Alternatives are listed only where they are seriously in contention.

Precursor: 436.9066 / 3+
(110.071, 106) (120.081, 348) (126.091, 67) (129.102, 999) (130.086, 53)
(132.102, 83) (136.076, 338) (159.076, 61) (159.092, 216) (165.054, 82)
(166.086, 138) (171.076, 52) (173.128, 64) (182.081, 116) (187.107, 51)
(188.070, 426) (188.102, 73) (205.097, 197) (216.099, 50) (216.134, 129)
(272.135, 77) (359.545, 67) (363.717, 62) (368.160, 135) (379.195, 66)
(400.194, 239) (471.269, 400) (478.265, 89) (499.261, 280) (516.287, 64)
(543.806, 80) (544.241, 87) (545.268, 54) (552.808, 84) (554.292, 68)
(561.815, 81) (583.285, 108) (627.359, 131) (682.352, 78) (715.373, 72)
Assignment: RDAGVKVSKYW
Confidence in the match: firm
PTMs: none
Theoretical neutral mass: 1307.6986 Da
Precursor error: -0.5 ppm
Share of listed intensity explained: 43%
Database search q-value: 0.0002
Protein's organism: Homo sapiens
Precursor neutral mass: 1307.698 Da
Residues the ladder does not order: R1-D2, A3-G4, S8-K9
Peak labels:
* 136.076 = imm. Y
* 159.092 = imm. W
* 205.097 = y1
* 272.135 = b2
* 363.717 = b7(2+)
* 368.160 = y2
* 379.195 = internal SKY
* 400.194 = b4
* 471.269 = a5
* 478.265 = internal VSKY
* 499.261 = b5
* 543.806 = b10-H2O(2+)
* 552.808 = b10(2+)
* 583.285 = y4
* 627.359 = b6
* 682.352 = y5

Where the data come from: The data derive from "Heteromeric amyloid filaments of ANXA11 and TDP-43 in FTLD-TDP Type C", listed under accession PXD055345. The sample material stems from Homo sapiens. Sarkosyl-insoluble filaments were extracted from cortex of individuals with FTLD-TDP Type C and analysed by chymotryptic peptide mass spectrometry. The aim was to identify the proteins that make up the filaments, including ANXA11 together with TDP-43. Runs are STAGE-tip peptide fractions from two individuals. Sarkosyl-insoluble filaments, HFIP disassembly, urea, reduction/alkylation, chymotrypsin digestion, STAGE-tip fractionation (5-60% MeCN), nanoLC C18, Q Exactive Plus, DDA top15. Conditions of this sample: material: prefrontal cortex, sarkosyl-insoluble filament extract; clinical group: FTLD-TDP type C; extract: sarkosyl-insoluble, chymotrypsin digest; fraction: 1. Cleaved with chymotrypsin. Mass spectrometer Q Exactive Plus, fragmentation HCD.